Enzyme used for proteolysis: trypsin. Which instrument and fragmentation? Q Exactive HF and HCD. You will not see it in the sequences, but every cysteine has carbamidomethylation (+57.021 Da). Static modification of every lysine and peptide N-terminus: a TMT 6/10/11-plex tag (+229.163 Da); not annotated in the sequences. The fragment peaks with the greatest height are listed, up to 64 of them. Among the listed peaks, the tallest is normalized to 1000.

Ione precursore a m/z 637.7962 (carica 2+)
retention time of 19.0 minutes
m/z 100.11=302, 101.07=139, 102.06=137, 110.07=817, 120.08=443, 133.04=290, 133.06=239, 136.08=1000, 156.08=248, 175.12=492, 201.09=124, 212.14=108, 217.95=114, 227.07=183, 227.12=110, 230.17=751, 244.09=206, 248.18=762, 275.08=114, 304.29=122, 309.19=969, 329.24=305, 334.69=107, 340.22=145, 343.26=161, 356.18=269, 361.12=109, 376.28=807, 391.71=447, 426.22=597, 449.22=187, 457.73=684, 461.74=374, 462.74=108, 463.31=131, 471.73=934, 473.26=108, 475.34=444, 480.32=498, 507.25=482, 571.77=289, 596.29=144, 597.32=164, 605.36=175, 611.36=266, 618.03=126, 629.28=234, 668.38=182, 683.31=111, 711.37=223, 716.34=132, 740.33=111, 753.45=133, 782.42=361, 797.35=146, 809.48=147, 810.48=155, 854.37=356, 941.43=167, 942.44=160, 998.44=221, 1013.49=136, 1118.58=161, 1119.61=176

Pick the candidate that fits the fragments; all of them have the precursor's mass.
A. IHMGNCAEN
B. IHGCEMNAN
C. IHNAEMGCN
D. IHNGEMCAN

The answer is A. Matched b and y ions: 13 for A, 4 for B, 4 for C and 4 for D.

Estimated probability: 0.99
Peak labels:
133.06,y1
343.26,b1
480.32,b2
611.36,b3
668.38,b4
334.69,b4^2
782.42,b5
391.71,b5^2
942.44,b6
471.73,b6^2
1013.49,b7
507.25,b7^2
571.77,b8^2
244.09,y2-18
629.28,parent-17^2
361.12,int(CAE)
102.06,Imm-E
110.07,Imm-H
133.04,Imm-C(cam)
230.17,whole tag